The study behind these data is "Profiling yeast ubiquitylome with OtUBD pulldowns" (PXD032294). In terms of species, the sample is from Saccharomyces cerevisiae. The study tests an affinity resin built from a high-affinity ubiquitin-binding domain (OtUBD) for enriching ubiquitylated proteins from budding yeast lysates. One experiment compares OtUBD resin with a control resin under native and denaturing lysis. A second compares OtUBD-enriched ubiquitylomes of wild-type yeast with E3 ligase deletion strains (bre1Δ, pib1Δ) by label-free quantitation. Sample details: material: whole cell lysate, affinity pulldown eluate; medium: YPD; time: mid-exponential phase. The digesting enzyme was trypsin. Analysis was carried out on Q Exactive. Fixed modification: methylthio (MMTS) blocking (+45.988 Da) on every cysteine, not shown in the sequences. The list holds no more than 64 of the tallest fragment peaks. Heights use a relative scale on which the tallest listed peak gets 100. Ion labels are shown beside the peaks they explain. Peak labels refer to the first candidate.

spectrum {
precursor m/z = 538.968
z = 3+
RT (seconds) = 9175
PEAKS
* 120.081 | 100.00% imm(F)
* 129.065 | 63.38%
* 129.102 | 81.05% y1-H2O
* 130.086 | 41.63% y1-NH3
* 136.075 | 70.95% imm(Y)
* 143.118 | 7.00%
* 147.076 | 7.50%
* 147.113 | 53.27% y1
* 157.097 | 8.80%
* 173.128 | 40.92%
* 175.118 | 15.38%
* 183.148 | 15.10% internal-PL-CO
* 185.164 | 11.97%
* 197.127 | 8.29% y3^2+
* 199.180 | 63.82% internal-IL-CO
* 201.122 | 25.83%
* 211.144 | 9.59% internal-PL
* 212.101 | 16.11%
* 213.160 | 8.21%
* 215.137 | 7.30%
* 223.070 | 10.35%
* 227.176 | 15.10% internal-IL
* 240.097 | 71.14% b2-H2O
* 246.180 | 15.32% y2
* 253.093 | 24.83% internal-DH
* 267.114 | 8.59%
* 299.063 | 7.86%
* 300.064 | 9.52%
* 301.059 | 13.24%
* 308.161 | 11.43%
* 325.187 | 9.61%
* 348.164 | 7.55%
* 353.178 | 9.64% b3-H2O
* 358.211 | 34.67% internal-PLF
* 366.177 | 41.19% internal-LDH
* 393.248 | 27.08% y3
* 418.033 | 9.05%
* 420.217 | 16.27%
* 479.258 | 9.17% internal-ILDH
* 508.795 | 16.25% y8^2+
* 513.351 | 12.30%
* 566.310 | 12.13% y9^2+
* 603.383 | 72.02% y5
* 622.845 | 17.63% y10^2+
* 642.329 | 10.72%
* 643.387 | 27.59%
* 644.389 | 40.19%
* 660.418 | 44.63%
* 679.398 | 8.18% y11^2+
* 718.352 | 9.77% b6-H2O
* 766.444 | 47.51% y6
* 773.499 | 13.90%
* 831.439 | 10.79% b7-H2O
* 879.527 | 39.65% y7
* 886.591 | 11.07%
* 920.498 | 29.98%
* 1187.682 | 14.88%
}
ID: EQILDHLYPLFVK, 0.99
Modifications: none
Molecular formula: C78H119N17O20
Backbone bonds with an ion: 10 of 12
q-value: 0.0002
Protein match: Putative transcription factor PHD1 (PHD1, P36093)
Species: Saccharomyces cerevisiae
Neutral mass: 1613.882 Da
Residues the ladder does not order: E1-Q2, P9-L10